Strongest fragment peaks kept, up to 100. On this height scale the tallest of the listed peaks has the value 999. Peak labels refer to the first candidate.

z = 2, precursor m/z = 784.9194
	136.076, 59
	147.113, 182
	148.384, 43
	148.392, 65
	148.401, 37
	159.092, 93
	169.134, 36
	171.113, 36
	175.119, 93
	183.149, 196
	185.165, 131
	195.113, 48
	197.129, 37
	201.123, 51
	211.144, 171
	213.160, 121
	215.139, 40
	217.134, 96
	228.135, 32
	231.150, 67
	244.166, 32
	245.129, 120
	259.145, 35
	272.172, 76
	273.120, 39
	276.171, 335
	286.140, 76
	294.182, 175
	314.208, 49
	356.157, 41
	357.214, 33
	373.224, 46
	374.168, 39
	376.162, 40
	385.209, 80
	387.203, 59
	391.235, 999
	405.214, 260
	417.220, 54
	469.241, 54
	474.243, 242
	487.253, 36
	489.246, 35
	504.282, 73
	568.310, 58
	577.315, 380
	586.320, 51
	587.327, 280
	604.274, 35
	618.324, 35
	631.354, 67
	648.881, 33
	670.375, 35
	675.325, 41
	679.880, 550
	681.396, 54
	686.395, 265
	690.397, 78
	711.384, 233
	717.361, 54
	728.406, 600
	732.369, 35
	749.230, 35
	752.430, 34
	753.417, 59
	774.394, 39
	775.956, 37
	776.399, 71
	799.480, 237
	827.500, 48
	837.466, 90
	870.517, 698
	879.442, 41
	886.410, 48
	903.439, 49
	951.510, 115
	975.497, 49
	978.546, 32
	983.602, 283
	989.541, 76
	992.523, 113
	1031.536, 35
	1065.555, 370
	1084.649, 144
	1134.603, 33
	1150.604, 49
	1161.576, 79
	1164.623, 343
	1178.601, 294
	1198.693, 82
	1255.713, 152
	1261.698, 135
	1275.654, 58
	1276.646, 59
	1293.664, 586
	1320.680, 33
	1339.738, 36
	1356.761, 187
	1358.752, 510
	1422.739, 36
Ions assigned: 147.113 = y1+ +K | 294.182 = y2+ +F | 391.235 = y3+ +P | 577.315 = y4+ +W | 690.397 = y5+ +L | 837.466 = y6+ +F | 951.510 = y7+ +N | 1065.555 = y8+ +N | 1164.623 = y9+ +V | 1293.664 = y10+ +E | 711.384 = y11++ +K | 276.171 = b2+ +FK | 405.214 = b3+ +E | 504.282 = b4+ +V | 618.324 = b5+ +N | 732.369 = b6+ +N | 879.442 = b7+ +F | 992.523 = b8+ +L | 1178.601 = b9+ +W | 1275.654 = b10+ +P | 373.224 = y3-H2O+ | 1276.646 = y10-NH3+ | 259.145 = b2-NH3+ | 387.203 = b3-H2O+ | 487.253 = b4-NH3+ | 975.497 = b8-NH3+ | 1161.576 = b9-NH3+ | 1150.604 = a9+ | 776.399 = precursor-NH3++ | 217.134 = internal PF-CO | 245.129 = internal PF | 357.214 = internal KEV | 376.162 = internal NNF | 489.246 = internal NNFL | 159.092 = imm(W)
Plausible peptides:
  FKEVNNFLWPFK, almost certain
Modifications: none
Error: +3.5 ppm
Explained intensity: 44%
Bond coverage: 11 of 11
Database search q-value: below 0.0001
Precursor neutral mass: 1567.824 Da
Residues the ladder does not order: none
Probable second peptide in the scan: VLTGNTIALVLGGGGAR/2 at m/z 784.96, with 175.119 = y1+ | 213.160 = b2+ | 314.208 = b3+ | 417.220 = y5+ | 474.243 = y6+ | 586.320 = b6+ | 587.327 = y7+ | 686.395 = y8+ | 799.480 = y9+ | 870.517 = y10+ | 983.602 = y11+ | 1084.649 = y12+ | 1198.693 = y13+ | 1255.713 = y14+ | 1356.761 = y15+

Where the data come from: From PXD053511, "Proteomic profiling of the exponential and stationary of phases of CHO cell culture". The sample under study is from Cricetulus griseus. Sample conditions: strain: CHO-K1GS (non-antibody producing); material: cell pellet; medium: CD FortiCHO with 4 mM L-glutamine; treatment: cycloheximide before harvest; dose: 100 µg/ml for 5 min; time: 96 h (exponential phase). Cleavage enzyme: trypsin. Spectra were recorded on Orbitrap Eclipse using HCD fragmentation.